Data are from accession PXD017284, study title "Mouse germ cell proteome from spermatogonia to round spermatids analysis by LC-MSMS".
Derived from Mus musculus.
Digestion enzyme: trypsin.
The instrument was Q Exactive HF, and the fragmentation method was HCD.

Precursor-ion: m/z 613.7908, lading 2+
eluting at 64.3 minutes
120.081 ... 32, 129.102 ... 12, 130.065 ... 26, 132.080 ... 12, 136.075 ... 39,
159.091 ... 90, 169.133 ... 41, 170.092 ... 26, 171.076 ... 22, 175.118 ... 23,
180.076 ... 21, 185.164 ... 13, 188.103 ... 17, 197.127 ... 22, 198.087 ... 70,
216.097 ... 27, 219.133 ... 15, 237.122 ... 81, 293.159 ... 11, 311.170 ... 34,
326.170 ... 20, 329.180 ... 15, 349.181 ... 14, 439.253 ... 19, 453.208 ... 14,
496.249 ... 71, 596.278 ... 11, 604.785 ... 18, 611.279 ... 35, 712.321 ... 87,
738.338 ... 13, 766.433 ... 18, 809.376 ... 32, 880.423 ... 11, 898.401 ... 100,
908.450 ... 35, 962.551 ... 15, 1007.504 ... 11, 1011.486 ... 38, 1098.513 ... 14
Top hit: QSIWTDFSSR
Reliability: very high
Other candidates: -
Molecular formula: C54H79N15O18; Precursor error: -4.6 ppm; Share of listed intensity explained: 56%; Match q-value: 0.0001; Protein: Long-chain fatty acid transport protein 4 (Slc27a4, Q91VE0); Location: 365-374
Peaks accounted for: 898.401 [y7]; 159.091 [Imm-W]; 712.321 [y6]; 496.249 [y4]; 198.087 [b2-H2O]; 1011.486 [y8]; 611.279 [y5]; 311.170 [b3-H2O]; 120.081 [Imm-F]; 216.097 [b2]; 175.118 [y1]; 604.785 [parent-H2O++]; 188.103 [a2]; 329.180 [b3]; 1098.513 [y9]; 349.181 [y3]